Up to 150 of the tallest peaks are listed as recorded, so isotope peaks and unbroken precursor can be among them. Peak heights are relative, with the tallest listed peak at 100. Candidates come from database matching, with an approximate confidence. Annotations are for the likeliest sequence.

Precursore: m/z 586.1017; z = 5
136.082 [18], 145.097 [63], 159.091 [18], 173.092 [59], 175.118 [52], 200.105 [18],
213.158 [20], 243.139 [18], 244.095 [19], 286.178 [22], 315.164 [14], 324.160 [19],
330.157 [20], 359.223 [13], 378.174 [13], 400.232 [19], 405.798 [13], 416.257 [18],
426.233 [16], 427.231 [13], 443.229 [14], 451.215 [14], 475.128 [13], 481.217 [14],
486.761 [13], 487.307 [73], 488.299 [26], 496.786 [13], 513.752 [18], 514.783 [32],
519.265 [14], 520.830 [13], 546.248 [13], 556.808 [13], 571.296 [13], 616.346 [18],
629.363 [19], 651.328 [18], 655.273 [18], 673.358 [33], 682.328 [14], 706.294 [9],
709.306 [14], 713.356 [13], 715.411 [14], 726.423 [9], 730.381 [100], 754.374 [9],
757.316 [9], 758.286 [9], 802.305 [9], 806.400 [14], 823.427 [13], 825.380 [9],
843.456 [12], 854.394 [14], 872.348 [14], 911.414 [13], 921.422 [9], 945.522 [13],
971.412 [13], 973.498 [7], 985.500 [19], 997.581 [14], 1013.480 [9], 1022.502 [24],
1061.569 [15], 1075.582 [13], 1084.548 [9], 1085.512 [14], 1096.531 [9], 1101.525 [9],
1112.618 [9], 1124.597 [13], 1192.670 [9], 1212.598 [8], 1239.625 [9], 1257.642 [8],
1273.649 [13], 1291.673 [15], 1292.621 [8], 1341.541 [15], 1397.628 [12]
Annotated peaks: y1 at 175.118, y3 at 416.257, y4 at 487.307, y5 at 616.346, y6 at 673.358, y7 at 730.381, y8 at 843.456, b2 at 173.092, b3 at 286.178, b10 at 1022.502, y7-NH3 at 713.356, a2 at 145.097
Suggested sequence: TALVNDAHAEYAKLEEAVSAIGGEAQIR
Probability: 90%
Chemical formula: C126H204N36O44; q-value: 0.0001; Protein match: Protein translocase subunit SecA 1 (secA1, Q8NSB6)

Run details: Sampled organism(s): Corynebacterium glutamicum ATCC 13032. Sample details: strain: ATCC 13032; genotype: wild type; material: cells; medium: glucose minimal medium; time: late exponential phase; treatment: regular iron; dose: 36 µM iron. Cleaved with trypsin. Instrument used: TripleTOF 6600.